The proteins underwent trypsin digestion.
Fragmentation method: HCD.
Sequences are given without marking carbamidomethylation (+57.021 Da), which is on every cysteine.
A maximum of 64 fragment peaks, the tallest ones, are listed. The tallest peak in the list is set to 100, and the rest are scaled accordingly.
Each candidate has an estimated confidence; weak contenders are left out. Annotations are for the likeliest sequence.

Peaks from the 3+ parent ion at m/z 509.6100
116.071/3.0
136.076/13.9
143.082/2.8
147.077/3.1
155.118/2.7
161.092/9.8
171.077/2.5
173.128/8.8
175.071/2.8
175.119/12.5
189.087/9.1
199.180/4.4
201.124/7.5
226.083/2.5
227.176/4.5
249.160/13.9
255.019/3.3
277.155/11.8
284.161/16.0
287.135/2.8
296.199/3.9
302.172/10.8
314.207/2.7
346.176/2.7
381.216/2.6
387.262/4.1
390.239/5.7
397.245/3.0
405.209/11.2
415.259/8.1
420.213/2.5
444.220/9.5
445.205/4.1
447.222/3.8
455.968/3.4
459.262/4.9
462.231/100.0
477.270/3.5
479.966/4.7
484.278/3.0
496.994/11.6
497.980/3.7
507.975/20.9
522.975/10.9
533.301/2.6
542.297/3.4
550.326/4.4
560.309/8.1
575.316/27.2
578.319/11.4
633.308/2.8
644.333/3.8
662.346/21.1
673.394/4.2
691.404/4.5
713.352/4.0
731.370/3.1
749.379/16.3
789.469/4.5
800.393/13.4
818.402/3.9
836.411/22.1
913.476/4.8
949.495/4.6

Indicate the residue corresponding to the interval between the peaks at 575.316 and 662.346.
The residue mass of serine (S) is 87.032, which matches the gap of 87.030.

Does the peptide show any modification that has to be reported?
No, nothing to report.

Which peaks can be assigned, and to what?
136.076  immonium Y
147.077  internal-SS-CO
161.092  a2+
171.077  b2-H2O+
173.128  internal-SL-CO
175.071  internal-SS
175.119  y1+
189.087  b2+
199.180  internal-LL-CO
201.124  internal-SL
227.176  internal-LL
249.160  internal-LY-CO
277.155  internal-LY
284.161  b3-H2O+
287.135  y2-NH3+
296.199  internal-SLL-H2O
302.172  b3+
314.207  internal-SLL
387.262  a4+
390.239  internal-LLY
397.245  b4-H2O+
405.209  y3+
415.259  b4+
444.220  y4-H2O+
445.205  y4-NH3+
462.231  y4+
477.270  internal-SLLY
550.326  a5+
560.309  b5-H2O+
575.316  y5+
578.319  b5+
644.333  y6-H2O+
662.346  y6+
673.394  b6-H2O+
691.404  b6+
731.370  y7-H2O+
749.379  y7+
818.402  y8-H2O+
836.411  y8+
949.495  y9+

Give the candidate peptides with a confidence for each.
TSLLYLSSSLGTER
Conf.: firm

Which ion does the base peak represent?
That's y4+ at m/z 462.231, in other words the last 4 residues (GTER), charge 1+.